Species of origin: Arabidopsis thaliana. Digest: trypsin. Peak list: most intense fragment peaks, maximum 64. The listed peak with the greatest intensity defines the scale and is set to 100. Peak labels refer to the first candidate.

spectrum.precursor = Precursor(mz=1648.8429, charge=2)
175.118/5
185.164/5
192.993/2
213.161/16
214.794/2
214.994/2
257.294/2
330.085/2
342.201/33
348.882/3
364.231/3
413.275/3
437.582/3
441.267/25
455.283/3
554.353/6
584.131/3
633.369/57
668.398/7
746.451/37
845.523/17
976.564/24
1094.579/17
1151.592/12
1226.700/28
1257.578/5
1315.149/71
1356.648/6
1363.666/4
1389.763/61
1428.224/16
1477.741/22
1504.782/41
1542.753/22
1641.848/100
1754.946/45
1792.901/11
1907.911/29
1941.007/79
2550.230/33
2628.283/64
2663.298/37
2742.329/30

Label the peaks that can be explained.
175.118: y1+, 185.164: a2+, 213.161: b2+, 342.201: b3+, 413.275: a4+, 441.267: b4+, 455.283: internal IEVI, 554.353: b5+, 633.369: y5+, 668.398: b6+, 746.451: y6+, 845.523: y7+, 976.564: y8+, 1151.592: y18++, 1226.700: y10+, 1257.578: b11+, 1315.149: y21++, 1356.648: b12+, 1363.666: y22-NH3++, 1389.763: y11+, 1504.782: y12+, 1542.753: b13+, 1641.848: y13+, 1754.946: y14+, 1792.901: b15+, 1907.911: b16+, 1941.007: y15+

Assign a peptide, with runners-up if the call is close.
VIEVINPDDDFVWIHDYHLMVLPTFLR (prob. 99%)

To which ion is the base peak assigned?
Peak m/z 1641.848 -> y13+: the last 13 residues (HDYHLMVLPTFLR), charge 1+.

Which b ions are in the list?
b2, b3, b4, b5, b6, b11, b12, b13, b15 and b16.